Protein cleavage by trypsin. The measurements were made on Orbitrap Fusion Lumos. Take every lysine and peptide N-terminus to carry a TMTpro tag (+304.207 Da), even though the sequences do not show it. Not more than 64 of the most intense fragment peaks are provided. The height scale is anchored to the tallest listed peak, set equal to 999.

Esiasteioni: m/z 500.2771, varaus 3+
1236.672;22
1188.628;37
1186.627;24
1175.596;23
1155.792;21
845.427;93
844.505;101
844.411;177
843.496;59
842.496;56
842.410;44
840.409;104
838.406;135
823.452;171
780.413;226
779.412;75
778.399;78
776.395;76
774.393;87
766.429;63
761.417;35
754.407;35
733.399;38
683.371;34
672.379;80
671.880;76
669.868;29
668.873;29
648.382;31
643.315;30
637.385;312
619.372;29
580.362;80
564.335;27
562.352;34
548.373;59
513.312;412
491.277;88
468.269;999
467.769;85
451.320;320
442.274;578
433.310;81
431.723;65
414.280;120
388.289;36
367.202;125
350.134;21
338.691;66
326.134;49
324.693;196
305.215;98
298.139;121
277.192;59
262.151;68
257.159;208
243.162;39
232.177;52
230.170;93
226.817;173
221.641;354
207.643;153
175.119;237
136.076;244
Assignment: HAYGEGEK - 0.99
PTMs: only the fixed ones | Error: +1.5 ppm | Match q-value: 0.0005 | Neutral mass: 1497.809 Da
Labelled peaks:
- 451.320: y1+
- 580.362: y2+
- 637.385: y3+
- 766.429: y4+
- 823.452: y5+
- 442.274: b1+
- 221.641: b1++
- 513.312: b2+
- 257.159: b2++
- 338.691: b3++
- 733.399: b4+
- 367.202: b4++
- 431.723: b5++
- 433.310: y1-H2O+
- 562.352: y2-H2O+
- 619.372: y3-H2O+
- 414.280: a1+
- 648.382: a3+
- 350.134: internal YGE
- 136.076: immonium Y
- 305.215: whole tag